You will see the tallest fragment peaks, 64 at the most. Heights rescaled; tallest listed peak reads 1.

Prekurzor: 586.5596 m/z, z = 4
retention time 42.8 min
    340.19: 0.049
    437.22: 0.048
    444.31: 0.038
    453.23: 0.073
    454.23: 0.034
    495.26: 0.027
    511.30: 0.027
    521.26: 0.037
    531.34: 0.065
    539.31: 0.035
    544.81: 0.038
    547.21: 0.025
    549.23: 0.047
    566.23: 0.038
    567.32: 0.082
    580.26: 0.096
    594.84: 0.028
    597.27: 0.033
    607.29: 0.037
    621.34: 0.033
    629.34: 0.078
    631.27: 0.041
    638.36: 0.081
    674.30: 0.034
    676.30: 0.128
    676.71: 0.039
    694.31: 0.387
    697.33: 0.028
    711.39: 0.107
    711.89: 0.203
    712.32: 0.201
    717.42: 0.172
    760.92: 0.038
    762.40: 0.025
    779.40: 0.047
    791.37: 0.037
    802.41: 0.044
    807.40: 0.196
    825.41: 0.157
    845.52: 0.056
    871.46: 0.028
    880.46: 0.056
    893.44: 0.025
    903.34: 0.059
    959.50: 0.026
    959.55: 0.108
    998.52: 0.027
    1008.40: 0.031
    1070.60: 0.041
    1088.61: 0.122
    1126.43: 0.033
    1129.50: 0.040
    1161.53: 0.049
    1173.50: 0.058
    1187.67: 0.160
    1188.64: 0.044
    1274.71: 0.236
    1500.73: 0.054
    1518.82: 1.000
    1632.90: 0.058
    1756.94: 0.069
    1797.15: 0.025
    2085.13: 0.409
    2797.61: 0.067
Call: EEGPGKNLPFSVENKWSLLAK (confident)
Formula: C107H167N27O32
Monoisotopic mass: 2342.2270 Da
Explained intensity: 65%
From protein: Cytochrome c oxidase subunit 7C, mitochondrial (COX7C, P15954)
Location: 20-40
Organism: Homo sapiens
Order not fixed by the main ion series: P4-N7, L18-K21
Annotated peaks: 444.31 y_4 | 531.34 y_5 | 717.42 y_6 | 845.52 y_7 | 959.55 y_8 | 1088.61 y_9 | 544.81 y_9^2 | 1187.67 y_10 | 1274.71 y_11 | 711.39 y_12^2 | 1518.82 y_13 | 676.71 y_18^3 | 2085.13 y_19 | 712.32 b_7 | 825.41 b_8 | 1070.60 y_9-H2O | 629.34 y_11-NH3^2 | 580.26 b_6-H2O | 694.31 b_7-H2O | 807.40 b_8-H2O | 340.19 internal-GPGK | 674.30 internal-PFSVEN

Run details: Derived from Homo sapiens. Conditions of this sample: material: pleural effusion cells; clinical group: epithelioid malignant pleural mesothelioma; extract: HLA class I peptides (W6/32 immunoprecipitation). The peptides were analyzed without enzymatic digestion. The instrument used was Bruker Daltonics timsTOF series.